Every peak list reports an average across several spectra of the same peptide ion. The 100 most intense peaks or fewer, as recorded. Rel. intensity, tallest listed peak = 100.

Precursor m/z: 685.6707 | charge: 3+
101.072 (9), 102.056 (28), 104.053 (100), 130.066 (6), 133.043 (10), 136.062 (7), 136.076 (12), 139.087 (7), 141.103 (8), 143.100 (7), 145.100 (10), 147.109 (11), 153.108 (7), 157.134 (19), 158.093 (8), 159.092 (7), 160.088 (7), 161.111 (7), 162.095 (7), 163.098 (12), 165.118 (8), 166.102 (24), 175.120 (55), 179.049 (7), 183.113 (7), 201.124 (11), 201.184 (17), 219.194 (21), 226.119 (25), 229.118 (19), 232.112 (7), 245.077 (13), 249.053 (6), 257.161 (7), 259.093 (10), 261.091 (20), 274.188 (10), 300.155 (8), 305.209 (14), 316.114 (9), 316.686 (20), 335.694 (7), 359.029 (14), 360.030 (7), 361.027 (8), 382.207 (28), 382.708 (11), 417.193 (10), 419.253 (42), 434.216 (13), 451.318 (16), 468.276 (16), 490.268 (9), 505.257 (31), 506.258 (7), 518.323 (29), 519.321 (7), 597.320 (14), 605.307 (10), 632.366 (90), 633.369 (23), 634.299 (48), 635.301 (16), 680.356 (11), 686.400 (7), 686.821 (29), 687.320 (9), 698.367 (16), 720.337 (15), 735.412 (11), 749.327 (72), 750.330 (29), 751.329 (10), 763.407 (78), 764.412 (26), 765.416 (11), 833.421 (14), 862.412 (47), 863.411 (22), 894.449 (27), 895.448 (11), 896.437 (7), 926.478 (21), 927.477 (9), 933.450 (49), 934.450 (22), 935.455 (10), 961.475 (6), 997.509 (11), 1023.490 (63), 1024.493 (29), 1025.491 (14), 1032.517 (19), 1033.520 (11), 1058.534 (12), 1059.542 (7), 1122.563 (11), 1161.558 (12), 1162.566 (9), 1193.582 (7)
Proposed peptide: [iTRAQ8plex]-NVNMMEVAIDEAC[Carbamidomethyl]VR 0.99
Mods: an iTRAQ 8-plex tag on the N-terminus and carbamidomethylation on C13 | Explained intensity: 67% | Bonds covered: 14 of 14 | Protein match: Phosphate-specific transport system accessory protein PhoU (phoU, P0A9K7) | Protein's organism: Escherichia coli
Identified fragments:
* 102.056 = immonium E
* 104.053 = immonium M
* 133.043 = immonium C(cam)
* 158.093 = y1-NH3
* 175.120 = y1
* 201.124 = EV-CO internal
* 229.118 = EV internal
* 245.077 = DE internal
* 257.161 = y2-NH3
* 261.091 = ME internal
* 274.188 = y2
* 300.155 = EVA internal
* 305.209 = whole tag
* 316.114 = DEA internal
* 417.193 = y3-NH3
* 419.253 = b1
* 434.216 = y3
* 505.257 = y4
* 506.258 = y4 isotope
* 518.323 = b2
* 519.321 = b2 isotope
* 632.366 = b3
* 633.369 = b3 isotope
* 634.299 = y5
* 635.301 = y5 isotope
* 735.412 = a4
* 749.327 = y6
* 750.330 = y6 isotope
* 751.329 = y6 2nd isotope
* 763.407 = b4
* 764.412 = b4 isotope
* 765.416 = b4 2nd isotope
* 862.412 = y7
* 863.411 = y7 isotope
* 894.449 = b5
* 895.448 = b5 isotope
* 896.437 = b5 2nd isotope
* 933.450 = y8
* 934.450 = y8 isotope
* 935.455 = y8 2nd isotope
* 1023.490 = b6
* 1024.493 = b6 isotope
* 1025.491 = b6 2nd isotope
* 1032.517 = y9
* 1033.520 = y9 isotope
* 1122.563 = b7
* 1161.558 = y10
* 1162.566 = y10 isotope

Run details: Sample: Escherichia coli. The method of fragmentation was HCD.